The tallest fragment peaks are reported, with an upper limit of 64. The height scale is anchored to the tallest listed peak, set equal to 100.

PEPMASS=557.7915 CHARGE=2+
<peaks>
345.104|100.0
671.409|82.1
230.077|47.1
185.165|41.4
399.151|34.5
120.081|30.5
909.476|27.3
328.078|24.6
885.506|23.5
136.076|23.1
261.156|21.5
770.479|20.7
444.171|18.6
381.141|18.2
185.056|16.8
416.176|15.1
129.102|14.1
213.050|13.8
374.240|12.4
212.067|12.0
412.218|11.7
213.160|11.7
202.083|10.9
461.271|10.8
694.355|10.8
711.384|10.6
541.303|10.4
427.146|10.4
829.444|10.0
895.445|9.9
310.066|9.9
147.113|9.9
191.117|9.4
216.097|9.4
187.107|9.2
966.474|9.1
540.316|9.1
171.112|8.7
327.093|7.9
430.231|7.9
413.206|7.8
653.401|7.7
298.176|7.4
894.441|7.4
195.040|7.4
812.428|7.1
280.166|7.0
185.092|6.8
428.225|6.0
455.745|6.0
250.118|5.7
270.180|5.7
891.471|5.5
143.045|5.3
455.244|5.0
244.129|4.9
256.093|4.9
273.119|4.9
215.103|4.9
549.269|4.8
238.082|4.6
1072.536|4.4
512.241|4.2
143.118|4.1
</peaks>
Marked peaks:
147.11  y1
261.16  y2
374.24  y3
461.27  y4
671.41  y6
770.48  y7
885.51  y8
230.08  b2
345.10  b3
444.17  b4
129.10  y1-H2O
244.13  y2-NH3
540.32  y5-H2O
541.30  y5-NH3
653.40  y6-H2O
212.07  b2-H2O
213.05  b2-NH3
327.09  b3-H2O
328.08  b3-NH3
427.15  b4-NH3
202.08  a2
416.18  a4
185.09  int. PS
185.17  int. VL-CO
187.11  int. DV-CO
213.16  int. VL
215.10  int. DV
280.17  int. LPS-H2O
298.18  int. LPS
412.22  int. PSLN
Leading candidate: DNDVLPSLNK
Estimated probability: 99%
Could also be: none in contention
Mods: none
Theoretical neutral mass: 1113.5666 Da
Mass error: +1.7 ppm
Matched intensity: 63%
Cleavages seen: 7 of 9
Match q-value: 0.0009
Protein: FAS1 domain-containing protein (RvY_06556-1, A0A1D1V8K7)
Species: Ramazzottius varieornatus
Order not shown by the fragments: D1-N2, L5-P6

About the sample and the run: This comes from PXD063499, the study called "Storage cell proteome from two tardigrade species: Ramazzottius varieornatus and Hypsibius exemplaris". The study covers Ramazzottius varieornatus and Hypsibius exemplaris. The sample: material: storage cells; treatment: starved 48 h. Cleavage enzyme: trypsin. Instrument: Orbitrap Exploris 480 (fragmentation by HCD).